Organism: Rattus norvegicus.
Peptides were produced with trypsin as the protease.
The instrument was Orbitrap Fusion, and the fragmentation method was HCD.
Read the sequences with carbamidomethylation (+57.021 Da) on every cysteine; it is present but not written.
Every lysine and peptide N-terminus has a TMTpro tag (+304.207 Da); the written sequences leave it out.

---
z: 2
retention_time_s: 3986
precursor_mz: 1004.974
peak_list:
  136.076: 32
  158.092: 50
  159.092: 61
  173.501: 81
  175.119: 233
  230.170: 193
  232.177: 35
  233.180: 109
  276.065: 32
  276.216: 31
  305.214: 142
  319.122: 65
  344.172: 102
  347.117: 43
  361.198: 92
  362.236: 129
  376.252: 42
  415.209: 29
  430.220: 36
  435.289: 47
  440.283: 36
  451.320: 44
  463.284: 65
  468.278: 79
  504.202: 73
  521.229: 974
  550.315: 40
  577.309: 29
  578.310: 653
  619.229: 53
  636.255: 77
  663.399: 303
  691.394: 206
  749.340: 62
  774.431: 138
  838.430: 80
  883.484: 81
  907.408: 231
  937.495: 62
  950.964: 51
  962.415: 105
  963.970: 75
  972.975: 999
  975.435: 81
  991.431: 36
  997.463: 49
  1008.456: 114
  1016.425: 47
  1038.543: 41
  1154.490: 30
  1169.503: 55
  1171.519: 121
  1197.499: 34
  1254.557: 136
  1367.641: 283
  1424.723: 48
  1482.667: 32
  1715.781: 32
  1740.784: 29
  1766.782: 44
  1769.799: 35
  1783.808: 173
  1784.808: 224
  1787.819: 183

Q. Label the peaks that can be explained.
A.
175.119	y1 +R
361.198	y2 +W
521.229	y3 +C
636.255	y4 +D
749.340	y5 +L
907.408	y7 +GT
1008.456	y8 +T
1171.519	y9 +Y
362.236	b1 +G
463.284	b2 +T
578.310	b3 +D
691.394	b4 +I
838.430	b5 +M[Oxidation]
158.092	y1-17
344.172	y2-17
504.202	y3-17
619.229	y4-17
991.431	y8-17
1154.490	y9-17
1254.557	y10-64
1367.641	y11-64
1482.667	y12-64
774.431	b5-64
937.495	b6-64
1038.543	b7-64
1424.723	b11-64
435.289	a2
550.315	a3
663.399	a4
972.975	precursor-64^2
276.065	internal-DC
319.122	internal-CW-28
347.117	internal-CW
136.076	imm Y
159.092	imm W
305.214	whole tag

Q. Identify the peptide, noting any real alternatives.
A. {"GTDIM[Oxidation]YTGTLDCWR": "near certain"}

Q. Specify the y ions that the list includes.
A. y1, y2, y3, y4, y5, y7, y8 and y9.